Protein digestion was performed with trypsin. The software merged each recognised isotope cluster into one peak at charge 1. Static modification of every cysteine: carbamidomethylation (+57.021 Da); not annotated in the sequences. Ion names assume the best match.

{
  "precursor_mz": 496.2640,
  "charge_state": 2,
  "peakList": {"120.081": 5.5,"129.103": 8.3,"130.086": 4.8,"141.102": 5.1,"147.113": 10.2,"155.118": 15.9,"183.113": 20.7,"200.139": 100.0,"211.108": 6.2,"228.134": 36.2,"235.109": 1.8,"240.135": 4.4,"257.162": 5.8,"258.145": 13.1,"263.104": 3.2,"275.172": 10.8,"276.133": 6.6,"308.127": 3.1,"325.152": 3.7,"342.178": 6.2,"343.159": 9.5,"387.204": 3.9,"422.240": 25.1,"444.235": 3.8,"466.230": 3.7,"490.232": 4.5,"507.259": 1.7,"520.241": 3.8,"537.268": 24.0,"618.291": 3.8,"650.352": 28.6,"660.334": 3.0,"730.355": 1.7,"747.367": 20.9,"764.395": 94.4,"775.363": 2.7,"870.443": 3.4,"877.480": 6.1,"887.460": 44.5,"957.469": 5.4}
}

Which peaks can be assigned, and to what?
a(2) 200.139; y(6) 764.395; b(2) 228.134; y(5) 650.352; y(3) 422.240; y(4) 537.268; y(6)-NH3 747.367; y(2)-NH3 258.145; y(2) 275.172; y(1) 147.113; internal NLD 343.159; y(1)-H2O 129.103; internal FQ 276.133; b(3) 342.178; b(2)-NH3 211.108; y(7) 877.480; y(2)-H2O 257.162; immonium F 120.081; y(1)-NH3 130.086; internal NLDF 490.232; y(4)-NH3 520.241; b(3)-NH3 325.152; internal DF 263.104; internal DF-CO 235.109

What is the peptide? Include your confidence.
NLNLDFQK - secure

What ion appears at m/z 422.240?
Assignment for m/z 422.240: y(3), i.e. the last 3 residues (FQK), charge 1+.

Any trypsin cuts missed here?
Count: 0.

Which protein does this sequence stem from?
Nudix hydrolase 8-like (LOC113492133, A0A7E5VAE3, Trichoplusia ni), residues 260 to 267.

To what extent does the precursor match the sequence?
Theoretical m/z = 496.2640, thus error = 0.0 ppm.